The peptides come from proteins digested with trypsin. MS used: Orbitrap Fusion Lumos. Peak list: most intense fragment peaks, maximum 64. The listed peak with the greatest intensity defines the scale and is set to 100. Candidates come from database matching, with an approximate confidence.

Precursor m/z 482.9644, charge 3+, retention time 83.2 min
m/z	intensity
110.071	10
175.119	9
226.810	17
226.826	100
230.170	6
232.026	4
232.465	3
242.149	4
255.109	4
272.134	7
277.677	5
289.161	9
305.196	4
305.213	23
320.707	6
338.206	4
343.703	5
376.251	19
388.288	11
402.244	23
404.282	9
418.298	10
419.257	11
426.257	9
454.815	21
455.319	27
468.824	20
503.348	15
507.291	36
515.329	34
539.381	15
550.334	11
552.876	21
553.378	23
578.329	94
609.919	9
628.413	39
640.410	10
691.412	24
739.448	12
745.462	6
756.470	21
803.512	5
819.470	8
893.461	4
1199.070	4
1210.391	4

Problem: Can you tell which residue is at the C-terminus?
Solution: Arginine (R)

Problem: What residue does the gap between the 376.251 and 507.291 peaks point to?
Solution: The gap comes to 131.040. The residue that fits is methionine (M), residue mass 131.040.

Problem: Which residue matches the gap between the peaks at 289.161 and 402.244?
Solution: The separation is 113.083, consistent with leucine or isoleucine (L/I) at residue mass 113.084.

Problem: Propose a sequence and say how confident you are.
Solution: [TMTpro]-AMAIQLIINR - 99%

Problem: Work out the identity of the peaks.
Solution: 175.119 (y1), 242.149 (int. IQ), 272.134 (y2-NH3), 289.161 (y2), 305.213 (intact tag), 376.251 (b1), 402.244 (y3), 507.291 (b2), 515.329 (y4), 550.334 (a3), 578.329 (b3), 628.413 (y5), 691.412 (b4), 739.448 (y6-NH3), 756.470 (y6), 819.470 (b5)

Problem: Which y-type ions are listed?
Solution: y1, y2, y3, y4, y5 and y6.

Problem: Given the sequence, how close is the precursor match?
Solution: Error +0.1 ppm vs. calculated m/z 482.9644.